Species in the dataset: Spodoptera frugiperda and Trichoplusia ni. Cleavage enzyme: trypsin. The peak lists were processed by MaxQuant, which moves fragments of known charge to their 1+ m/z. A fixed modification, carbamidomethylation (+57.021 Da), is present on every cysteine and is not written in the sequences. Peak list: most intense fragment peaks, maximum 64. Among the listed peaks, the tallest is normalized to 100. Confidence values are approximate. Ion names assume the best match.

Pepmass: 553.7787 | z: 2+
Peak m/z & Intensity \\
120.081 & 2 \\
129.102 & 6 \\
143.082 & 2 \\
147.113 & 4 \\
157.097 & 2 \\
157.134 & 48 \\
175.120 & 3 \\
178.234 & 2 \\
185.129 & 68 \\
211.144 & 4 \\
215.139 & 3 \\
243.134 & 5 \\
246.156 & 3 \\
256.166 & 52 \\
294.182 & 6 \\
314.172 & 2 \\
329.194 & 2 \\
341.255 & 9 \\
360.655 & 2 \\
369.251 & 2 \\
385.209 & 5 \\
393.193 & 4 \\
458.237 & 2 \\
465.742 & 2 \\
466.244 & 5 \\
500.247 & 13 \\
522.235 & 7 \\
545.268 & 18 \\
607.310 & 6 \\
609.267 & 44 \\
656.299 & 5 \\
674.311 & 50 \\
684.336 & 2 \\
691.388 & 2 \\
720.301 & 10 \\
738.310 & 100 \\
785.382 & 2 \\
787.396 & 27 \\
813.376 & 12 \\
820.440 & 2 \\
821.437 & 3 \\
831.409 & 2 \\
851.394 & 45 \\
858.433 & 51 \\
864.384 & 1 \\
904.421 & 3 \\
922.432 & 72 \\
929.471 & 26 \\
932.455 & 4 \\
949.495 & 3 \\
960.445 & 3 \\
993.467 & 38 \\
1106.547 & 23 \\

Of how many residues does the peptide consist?
The peptide is 10 residues long.

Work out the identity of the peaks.
175.120: y1+ +R
246.156: y2+ +A
393.193: y3+ +M(+15.99)
522.235: y4+ +E
609.267: y5+ +S
738.310: y6+ +E
851.394: y7+ +I
922.432: y8+ +A
993.467: y9+ +A
185.129: b2+ +IA
256.166: b3+ +A
369.251: b4+ +I
329.194: y3-CH4SO+
458.237: y4-CH4SO+
674.311: y6-CH4SO+
720.301: y6-H2O+
360.655: y6-H2O++
787.396: y7-CH4SO+
858.433: y8-CH4SO+
904.421: y8-H2O+
929.471: y9-CH4SO+
157.134: a2+
341.255: a4+
545.268: p-NH3++
1106.547: p+
143.082: int(AA)
215.139: int(IE-CO)
243.134: int(IE)
314.172: int(AIE)
385.209: int(AAIE)

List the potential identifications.
IAAIESEM(+15.99)AR
Confidence: high, 99%
Close rivals: n/a

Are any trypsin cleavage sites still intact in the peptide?
No missed cleavages.